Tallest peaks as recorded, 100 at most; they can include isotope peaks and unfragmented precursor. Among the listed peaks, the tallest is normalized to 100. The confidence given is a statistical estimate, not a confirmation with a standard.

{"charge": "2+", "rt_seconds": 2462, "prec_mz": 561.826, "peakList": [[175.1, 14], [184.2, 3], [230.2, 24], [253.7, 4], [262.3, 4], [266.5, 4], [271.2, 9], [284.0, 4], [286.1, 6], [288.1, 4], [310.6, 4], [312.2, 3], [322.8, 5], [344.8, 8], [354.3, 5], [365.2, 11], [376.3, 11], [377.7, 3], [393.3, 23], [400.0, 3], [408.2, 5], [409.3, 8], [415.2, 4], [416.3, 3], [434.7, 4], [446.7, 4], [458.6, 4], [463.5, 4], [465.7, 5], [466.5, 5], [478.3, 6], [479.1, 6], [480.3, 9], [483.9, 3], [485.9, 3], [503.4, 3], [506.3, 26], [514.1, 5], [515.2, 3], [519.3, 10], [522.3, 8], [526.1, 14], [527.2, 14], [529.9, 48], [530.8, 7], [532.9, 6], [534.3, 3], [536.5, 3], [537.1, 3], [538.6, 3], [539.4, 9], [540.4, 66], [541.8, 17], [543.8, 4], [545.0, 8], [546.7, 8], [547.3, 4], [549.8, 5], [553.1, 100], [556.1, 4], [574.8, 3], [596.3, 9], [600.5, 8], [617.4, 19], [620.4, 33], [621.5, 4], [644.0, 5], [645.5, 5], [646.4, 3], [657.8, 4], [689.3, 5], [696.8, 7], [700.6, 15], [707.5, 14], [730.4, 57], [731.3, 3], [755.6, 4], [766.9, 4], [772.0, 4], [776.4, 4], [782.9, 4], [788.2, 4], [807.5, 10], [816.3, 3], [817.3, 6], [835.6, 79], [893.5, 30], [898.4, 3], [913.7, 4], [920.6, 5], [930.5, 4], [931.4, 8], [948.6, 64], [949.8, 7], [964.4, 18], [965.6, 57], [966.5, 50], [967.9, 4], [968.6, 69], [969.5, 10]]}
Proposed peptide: (tmt)-YINSQLR 0.99
PTMs: a TMT 6/10/11-plex tag on the N-terminus | Monoisotopic mass: 1121.6396 Da | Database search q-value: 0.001 | Observed mass: 1121.637 Da | Order taken from the database: none
Fragment ions: y1 at 175.1, y2-NH3 at 271.2, a1 at 365.2, b1 at 393.3, y3 at 416.3, a2 at 478.3, y4 at 503.4, b2 at 506.3, parent-H2O²⁺ at 553.1, y5 at 617.4, b3 at 620.4, b3+i at 621.5, b4 at 707.5, y6 at 730.4, y6+i at 731.3, a5 at 807.5, b5 at 835.6, b6-H2O at 930.5, b6 at 948.6

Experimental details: The origin of the sample is Homo sapiens. Conditions of this sample: fraction: 2. Digest: trypsin. Spectra were acquired by CID fragmentation; the instrument was Orbitrap Fusion Lumos. Fragments were measured at unit resolution, so match them within 0.5 m/z.